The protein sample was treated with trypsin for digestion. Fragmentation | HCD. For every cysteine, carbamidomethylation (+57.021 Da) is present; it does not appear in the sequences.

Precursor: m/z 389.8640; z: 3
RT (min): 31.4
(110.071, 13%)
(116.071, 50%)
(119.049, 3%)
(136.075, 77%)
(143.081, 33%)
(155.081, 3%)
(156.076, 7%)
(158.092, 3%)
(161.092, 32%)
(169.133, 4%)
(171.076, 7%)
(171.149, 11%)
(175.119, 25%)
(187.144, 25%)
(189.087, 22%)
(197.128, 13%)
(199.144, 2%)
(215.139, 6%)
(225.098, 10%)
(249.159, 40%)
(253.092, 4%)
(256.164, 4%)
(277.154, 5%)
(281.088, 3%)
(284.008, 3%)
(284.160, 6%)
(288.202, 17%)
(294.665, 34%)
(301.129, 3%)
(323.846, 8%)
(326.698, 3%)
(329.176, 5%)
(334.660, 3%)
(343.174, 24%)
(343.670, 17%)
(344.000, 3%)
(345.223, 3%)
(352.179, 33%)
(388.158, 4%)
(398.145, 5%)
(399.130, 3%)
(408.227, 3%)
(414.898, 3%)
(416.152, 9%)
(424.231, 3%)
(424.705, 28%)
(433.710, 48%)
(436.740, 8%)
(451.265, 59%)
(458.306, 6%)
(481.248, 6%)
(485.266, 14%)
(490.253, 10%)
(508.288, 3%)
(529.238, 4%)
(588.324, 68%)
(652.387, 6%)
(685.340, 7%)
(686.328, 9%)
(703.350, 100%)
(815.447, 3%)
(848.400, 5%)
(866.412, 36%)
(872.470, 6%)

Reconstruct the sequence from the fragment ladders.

Neutral mass 1166.570 Da (precursor m/z 389.8640, 3+).

y ions: C-terminus first, starting mass water plus a proton (19.018):
y1 175.119: +156.101 = R
y2 288.202: +113.083 = L/I
y3 451.265: +163.063 = Y
y4 588.324: +137.059 = H
y5 703.350: +115.026 = a mass that would fit D
y6 866.412: +163.062 = Y
Interval from the last y ion to the full peptide (MH+): 301.17 = an unread stretch

Sequence with mass gaps: (301.17 Da)Y(115.026 Da)HYLR. L stands for leucine or isoleucine, which have the same mass.

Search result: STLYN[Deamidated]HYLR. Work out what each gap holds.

- STL: calculated 301.164, observed 301.17
- N[Deamidated]: calculated 115.027, observed 115.026
Peptide mass: 1166.572 Da (calculated).

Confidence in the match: 0.99
Assignments:
175.119: y1+
288.202: y2+
451.265: y3+
588.324: y4+
294.665: y4++
703.350: y5+
352.179: y5++
866.412: y6+
433.710: y6++
490.253: y7++
189.087: b2+
158.092: y1-NH3+
686.328: y5-NH3+
171.076: b2-H2O+
284.160: b3-H2O+
161.092: a2+
187.144: TL-CO internal
197.128: TL-H2O internal
215.139: TL internal
225.098: N[Deamidated]H-CO internal
249.159: LY-CO internal
253.092: N[Deamidated]H internal
277.154: LY internal
301.129: HY internal
416.152: YN[Deamidated]H internal
529.238: LYN[Deamidated]H internal
110.071: immonium H
136.075: immonium Y